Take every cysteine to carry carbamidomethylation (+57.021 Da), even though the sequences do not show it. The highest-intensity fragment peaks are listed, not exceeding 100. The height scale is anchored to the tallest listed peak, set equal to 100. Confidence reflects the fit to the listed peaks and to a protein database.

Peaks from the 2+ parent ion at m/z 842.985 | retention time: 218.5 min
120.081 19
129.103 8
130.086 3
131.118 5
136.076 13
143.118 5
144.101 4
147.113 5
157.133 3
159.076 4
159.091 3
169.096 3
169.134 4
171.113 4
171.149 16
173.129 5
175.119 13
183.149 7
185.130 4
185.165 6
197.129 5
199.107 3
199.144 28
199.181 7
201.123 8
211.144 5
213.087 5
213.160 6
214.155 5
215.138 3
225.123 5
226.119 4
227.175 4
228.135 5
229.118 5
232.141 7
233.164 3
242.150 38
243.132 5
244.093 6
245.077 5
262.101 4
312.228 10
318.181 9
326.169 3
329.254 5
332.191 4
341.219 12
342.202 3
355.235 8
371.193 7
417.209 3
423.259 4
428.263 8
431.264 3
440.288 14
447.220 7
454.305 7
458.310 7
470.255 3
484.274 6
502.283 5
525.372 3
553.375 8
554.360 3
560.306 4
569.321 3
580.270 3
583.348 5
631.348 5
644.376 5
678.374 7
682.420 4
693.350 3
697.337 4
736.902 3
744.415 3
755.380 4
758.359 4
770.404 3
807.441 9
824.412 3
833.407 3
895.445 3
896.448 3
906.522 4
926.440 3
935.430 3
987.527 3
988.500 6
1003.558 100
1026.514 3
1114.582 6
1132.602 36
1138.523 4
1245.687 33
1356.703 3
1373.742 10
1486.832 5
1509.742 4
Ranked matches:
  VVLQLEPVYADLLGR	99%
Modifications: none
Formula: C78H129N19O22
Calculated mass: 1683.9560 Da
Share of listed intensity explained: 66%
Cleavages seen: 10 of 14
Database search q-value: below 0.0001
Measured neutral mass: 1683.955 Da
Assigned peaks: Y immonium at 136.076, int(LG-CO) at 143.118, int(PV-CO) at 169.134, int(LG) at 171.113, a2 at 171.149, y1 at 175.119, int(VL-CO) at 185.165, int(PV) at 197.129, b2 at 199.144, int(LL-CO) at 199.181, int(DL-CO) at 201.123, int(VL) at 213.160, int(LQ-CO) at 214.155, int(LE-CO) at 215.138, int(LE-H2O) at 225.123, int(LL) at 227.175, int(DL) at 229.118, y2 at 232.141, int(LQ) at 242.150, int(LE) at 243.132, b3 at 312.228, int(EPV) at 326.169, int(VLQ) at 341.219, int(DLL) at 342.202, int(LQL) at 355.235, int(QLE) at 371.193, b4-NH3 at 423.259, b4 at 440.288, int(VLQL) at 454.305, y4 at 458.310, int(LQLE) at 484.274, y9^2+ at 502.283, b5 at 553.375, y6 at 644.376, y12-H2O^2+ at 678.374, b6 at 682.420, y7 at 807.441, y9 at 1003.558, y10-H2O at 1114.582, y10 at 1132.602, y11 at 1245.687, y12 at 1373.742, y13 at 1486.832

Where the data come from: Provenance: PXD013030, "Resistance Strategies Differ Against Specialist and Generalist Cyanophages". The sample: organism: Synechococcus; treatment: cyanophage infection. Proteolytic enzyme: trypsin. How were the spectra acquired? On Q Exactive, using HCD.